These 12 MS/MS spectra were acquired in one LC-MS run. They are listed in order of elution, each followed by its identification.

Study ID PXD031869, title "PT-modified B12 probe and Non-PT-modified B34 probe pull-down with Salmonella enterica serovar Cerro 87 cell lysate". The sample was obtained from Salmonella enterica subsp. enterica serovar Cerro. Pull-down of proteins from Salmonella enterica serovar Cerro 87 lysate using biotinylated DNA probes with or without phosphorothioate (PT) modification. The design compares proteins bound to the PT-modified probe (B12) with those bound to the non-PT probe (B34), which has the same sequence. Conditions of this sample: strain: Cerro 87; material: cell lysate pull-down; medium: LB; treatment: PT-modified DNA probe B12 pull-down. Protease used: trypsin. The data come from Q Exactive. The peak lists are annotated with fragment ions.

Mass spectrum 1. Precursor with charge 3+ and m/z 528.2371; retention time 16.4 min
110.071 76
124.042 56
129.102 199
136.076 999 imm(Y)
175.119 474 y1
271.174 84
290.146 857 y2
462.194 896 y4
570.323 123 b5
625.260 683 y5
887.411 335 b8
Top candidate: KELQADSDAYGDDR
Confidence: probable, 90%

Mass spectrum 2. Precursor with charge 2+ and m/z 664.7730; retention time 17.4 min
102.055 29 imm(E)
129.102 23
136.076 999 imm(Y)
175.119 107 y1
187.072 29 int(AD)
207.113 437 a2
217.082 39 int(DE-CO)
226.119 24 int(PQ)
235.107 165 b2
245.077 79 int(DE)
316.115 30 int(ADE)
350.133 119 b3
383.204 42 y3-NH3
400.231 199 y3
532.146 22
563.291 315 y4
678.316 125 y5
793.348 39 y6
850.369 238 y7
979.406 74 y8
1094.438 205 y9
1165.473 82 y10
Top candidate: YADEGDDYPQR
Confidence: confident, 99%

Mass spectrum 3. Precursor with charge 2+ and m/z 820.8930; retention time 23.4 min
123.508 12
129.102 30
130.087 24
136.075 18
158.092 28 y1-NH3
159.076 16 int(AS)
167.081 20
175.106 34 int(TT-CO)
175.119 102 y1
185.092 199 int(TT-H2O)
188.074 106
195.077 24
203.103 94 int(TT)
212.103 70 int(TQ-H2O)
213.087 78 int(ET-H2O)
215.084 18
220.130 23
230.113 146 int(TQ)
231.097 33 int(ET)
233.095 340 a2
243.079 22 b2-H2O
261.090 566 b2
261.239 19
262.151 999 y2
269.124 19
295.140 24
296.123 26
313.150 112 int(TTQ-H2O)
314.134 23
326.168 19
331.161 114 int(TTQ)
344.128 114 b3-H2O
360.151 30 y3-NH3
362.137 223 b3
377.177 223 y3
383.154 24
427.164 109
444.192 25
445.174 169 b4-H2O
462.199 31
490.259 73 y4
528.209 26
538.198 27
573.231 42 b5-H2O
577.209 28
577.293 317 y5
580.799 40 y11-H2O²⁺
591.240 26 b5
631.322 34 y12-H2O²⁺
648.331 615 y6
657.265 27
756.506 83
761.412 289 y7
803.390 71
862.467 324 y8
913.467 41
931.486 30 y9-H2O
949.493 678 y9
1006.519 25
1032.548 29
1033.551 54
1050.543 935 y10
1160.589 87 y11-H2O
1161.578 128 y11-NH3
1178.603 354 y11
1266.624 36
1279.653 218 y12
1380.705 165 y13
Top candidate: METTQTSTIASIDSR
Confidence: confident, 99%

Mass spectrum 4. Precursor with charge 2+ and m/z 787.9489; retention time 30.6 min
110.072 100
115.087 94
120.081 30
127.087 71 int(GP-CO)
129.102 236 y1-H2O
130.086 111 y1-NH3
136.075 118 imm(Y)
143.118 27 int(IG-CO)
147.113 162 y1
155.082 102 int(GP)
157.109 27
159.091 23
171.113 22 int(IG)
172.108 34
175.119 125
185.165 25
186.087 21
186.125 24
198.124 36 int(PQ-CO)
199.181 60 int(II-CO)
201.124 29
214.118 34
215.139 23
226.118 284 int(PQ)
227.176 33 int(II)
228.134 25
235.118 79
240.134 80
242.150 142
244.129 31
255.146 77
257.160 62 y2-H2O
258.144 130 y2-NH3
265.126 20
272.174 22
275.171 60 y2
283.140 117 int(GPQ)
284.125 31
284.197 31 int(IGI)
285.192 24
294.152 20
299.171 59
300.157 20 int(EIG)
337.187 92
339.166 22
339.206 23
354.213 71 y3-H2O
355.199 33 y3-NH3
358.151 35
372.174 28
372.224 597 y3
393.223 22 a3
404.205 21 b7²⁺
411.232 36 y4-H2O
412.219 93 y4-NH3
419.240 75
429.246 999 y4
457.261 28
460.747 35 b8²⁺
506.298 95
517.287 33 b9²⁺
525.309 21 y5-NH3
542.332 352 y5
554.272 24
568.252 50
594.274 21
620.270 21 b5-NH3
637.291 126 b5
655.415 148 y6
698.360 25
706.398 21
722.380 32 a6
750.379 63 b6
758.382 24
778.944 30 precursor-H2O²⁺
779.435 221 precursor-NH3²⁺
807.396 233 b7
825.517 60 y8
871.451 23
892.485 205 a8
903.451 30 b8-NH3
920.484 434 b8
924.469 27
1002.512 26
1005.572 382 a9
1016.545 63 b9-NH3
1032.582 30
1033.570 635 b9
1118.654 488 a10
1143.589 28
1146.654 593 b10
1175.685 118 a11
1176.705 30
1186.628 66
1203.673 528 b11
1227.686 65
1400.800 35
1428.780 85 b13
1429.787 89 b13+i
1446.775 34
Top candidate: RYTSEIGIIIGPQK
Confidence: confident, 99%

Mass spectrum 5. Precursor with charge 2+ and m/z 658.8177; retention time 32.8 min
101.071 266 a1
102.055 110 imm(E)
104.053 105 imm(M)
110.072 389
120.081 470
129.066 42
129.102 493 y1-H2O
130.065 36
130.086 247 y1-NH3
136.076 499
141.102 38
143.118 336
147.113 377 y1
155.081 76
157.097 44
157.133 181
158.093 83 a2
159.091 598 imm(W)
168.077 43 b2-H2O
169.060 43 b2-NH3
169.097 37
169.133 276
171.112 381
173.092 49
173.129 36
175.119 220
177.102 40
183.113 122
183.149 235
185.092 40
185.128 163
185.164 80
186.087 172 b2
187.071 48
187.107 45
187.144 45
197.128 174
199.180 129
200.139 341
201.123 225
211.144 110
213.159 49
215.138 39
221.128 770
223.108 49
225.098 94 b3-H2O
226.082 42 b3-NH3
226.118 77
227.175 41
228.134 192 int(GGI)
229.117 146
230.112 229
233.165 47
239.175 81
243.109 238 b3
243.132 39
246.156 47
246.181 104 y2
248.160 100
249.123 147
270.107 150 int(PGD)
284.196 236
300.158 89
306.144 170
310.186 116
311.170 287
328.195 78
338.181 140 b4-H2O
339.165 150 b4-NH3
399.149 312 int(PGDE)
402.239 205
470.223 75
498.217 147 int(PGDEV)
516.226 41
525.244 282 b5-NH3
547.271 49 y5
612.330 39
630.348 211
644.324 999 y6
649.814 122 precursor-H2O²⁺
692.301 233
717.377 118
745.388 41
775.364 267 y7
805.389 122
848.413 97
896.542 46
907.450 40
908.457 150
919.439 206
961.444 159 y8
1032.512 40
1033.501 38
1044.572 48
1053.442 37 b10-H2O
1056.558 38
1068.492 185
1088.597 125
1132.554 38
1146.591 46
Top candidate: QGGIWMPGDEVK
Confidence: confident, 99%

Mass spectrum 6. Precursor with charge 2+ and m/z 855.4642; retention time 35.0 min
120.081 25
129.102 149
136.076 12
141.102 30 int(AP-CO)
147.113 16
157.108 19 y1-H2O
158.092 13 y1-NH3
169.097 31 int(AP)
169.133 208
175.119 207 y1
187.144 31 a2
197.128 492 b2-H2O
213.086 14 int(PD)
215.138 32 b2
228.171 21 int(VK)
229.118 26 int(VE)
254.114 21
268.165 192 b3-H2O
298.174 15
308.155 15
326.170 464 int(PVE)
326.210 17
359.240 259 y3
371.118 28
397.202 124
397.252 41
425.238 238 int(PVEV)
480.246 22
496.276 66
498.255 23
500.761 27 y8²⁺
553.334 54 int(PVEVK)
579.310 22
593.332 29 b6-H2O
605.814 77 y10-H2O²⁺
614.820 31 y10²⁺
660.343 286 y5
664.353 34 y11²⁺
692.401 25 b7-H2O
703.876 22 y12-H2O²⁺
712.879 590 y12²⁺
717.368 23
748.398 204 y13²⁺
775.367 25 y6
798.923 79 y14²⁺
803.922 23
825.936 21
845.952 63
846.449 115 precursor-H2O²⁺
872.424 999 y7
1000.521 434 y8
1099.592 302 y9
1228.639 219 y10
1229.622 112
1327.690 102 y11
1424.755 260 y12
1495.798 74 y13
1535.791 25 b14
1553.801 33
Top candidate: ITAPVEVKPDWDAIR
Confidence: confident, 99%

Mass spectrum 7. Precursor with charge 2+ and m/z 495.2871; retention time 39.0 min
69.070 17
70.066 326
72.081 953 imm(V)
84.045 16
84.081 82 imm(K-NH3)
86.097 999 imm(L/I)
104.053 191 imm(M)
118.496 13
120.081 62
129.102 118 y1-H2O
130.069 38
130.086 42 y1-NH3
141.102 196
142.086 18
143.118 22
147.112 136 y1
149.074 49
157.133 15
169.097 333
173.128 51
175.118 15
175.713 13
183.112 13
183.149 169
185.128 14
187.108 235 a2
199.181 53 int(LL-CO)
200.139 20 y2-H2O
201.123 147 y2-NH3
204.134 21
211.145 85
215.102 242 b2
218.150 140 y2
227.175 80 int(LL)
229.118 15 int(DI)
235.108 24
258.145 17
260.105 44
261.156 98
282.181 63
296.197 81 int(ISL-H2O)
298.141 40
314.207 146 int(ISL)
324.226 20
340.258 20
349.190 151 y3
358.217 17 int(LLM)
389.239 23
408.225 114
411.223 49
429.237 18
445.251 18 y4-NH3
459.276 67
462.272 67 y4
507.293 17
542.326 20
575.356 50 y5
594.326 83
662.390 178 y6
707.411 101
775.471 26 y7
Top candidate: VDISLLMAK
Confidence: confident, 99%
Probable co-eluting peptide: APLLSVFGGK (2+, m/z 494.79): b2 169.097, y2 204.134, y3 261.156, b3 282.181, y4 408.225, y5 507.293, y6 594.326, y7 707.411

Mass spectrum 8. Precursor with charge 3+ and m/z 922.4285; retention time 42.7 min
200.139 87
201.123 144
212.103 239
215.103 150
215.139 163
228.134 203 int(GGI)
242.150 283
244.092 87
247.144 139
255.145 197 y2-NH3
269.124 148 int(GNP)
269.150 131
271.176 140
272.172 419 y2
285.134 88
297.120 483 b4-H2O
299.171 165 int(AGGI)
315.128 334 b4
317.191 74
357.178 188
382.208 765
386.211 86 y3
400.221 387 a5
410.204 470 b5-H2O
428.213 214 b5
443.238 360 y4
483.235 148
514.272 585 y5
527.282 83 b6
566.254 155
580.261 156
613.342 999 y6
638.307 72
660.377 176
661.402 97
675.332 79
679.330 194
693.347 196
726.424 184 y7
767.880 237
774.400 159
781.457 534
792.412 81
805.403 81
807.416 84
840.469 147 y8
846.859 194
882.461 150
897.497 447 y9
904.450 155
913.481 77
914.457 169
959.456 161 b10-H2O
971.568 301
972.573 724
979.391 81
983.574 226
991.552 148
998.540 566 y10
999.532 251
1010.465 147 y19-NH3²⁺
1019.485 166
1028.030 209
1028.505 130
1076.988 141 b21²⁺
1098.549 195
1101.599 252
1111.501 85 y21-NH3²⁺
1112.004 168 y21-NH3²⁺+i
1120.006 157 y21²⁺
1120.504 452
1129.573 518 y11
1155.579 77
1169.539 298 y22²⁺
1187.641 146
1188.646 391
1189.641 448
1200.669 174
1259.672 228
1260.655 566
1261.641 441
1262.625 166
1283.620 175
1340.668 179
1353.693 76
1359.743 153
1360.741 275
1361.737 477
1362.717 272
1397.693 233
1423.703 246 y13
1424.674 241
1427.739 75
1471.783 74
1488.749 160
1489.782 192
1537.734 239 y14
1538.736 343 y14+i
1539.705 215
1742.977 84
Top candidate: EAGGIVSDFTGGHNYMMTGNIVAGNPR
Confidence: confident, 99%

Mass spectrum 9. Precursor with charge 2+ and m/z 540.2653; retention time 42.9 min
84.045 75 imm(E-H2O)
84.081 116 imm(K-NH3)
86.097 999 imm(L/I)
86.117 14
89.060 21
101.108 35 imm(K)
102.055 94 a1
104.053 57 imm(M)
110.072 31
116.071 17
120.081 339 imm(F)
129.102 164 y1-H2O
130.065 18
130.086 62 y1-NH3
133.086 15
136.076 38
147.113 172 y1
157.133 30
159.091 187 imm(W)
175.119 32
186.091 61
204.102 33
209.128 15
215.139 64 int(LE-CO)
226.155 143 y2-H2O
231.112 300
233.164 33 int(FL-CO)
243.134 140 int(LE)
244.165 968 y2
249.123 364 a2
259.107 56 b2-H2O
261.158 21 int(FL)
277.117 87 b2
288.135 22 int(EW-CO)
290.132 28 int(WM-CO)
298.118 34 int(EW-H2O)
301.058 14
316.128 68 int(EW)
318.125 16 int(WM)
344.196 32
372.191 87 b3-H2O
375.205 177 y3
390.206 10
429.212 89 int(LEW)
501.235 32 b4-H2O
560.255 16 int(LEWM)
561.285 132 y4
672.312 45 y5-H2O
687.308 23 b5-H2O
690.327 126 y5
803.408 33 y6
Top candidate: EFLEWMPK
Confidence: confident, 99%

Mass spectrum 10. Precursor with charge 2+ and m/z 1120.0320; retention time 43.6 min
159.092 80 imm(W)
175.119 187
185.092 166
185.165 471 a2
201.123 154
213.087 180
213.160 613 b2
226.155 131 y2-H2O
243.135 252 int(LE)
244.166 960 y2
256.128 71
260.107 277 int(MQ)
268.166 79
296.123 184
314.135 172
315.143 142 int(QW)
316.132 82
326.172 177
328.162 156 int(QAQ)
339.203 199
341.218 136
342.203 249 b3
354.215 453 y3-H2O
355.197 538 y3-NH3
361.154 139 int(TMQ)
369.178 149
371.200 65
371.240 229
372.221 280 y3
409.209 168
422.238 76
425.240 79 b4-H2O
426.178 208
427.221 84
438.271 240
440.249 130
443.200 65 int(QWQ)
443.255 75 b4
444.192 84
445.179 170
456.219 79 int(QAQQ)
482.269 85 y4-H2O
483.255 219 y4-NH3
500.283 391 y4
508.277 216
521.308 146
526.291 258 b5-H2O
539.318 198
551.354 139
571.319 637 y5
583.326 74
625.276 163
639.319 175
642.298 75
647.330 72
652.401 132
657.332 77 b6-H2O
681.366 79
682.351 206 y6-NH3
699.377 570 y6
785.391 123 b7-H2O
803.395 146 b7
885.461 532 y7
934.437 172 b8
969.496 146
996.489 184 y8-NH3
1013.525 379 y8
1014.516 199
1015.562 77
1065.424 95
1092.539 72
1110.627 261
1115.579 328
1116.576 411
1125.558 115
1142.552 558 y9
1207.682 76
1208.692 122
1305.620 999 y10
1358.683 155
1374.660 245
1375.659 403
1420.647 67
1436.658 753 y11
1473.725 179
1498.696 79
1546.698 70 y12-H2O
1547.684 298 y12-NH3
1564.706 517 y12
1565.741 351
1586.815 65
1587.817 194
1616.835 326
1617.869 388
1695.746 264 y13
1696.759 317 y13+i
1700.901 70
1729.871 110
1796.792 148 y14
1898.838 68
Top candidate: VLETTMQMYEQWQAQQPK
Confidence: confident, 99%

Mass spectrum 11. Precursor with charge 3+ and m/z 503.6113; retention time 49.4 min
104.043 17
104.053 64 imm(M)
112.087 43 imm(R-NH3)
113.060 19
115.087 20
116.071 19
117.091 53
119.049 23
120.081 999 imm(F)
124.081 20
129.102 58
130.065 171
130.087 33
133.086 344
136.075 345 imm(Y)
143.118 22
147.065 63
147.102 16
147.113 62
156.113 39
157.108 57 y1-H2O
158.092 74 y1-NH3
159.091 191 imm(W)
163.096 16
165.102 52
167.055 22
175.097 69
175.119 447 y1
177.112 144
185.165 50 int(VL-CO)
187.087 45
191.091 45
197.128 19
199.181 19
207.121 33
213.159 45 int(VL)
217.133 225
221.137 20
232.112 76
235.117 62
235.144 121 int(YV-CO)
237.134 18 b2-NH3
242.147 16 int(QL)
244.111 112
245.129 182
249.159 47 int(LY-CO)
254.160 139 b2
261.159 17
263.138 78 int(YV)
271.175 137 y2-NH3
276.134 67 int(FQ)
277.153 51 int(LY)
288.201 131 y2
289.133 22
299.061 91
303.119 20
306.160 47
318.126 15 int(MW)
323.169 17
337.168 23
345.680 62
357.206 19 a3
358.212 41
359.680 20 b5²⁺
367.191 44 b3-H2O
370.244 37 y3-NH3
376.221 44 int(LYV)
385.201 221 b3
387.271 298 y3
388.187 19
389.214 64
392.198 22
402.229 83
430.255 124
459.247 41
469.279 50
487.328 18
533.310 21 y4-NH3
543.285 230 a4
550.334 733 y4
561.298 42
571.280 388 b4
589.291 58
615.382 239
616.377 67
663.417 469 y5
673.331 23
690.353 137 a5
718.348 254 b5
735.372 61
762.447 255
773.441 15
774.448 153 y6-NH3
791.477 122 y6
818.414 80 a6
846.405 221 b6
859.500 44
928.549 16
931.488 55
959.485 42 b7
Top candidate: RPMWFQLYVLR
Confidence: confident, 99%

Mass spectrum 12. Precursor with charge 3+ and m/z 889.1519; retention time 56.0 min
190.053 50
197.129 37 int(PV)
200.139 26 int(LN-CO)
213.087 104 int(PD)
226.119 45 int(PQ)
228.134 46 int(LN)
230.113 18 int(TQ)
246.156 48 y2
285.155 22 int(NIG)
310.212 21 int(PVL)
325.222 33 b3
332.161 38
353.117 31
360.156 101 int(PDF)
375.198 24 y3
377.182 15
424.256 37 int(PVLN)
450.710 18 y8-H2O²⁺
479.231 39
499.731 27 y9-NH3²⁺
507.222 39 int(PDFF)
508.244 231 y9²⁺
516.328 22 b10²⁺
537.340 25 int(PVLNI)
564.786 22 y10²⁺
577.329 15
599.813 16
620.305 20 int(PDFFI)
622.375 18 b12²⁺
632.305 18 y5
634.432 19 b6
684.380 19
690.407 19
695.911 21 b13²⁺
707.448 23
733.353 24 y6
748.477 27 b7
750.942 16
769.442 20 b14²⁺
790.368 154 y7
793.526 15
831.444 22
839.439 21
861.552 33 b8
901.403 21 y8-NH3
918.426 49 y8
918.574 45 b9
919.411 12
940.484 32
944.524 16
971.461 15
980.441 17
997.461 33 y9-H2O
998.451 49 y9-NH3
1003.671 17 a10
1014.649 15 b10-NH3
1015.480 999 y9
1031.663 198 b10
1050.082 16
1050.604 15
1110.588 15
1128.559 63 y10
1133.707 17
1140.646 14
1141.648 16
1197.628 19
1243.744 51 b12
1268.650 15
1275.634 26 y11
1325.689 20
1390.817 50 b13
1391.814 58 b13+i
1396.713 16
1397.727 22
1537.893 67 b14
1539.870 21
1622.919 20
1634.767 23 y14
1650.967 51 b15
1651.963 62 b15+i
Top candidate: KPVPVLNIGLPDFFIPQGTQEEAR
Confidence: confident, 99%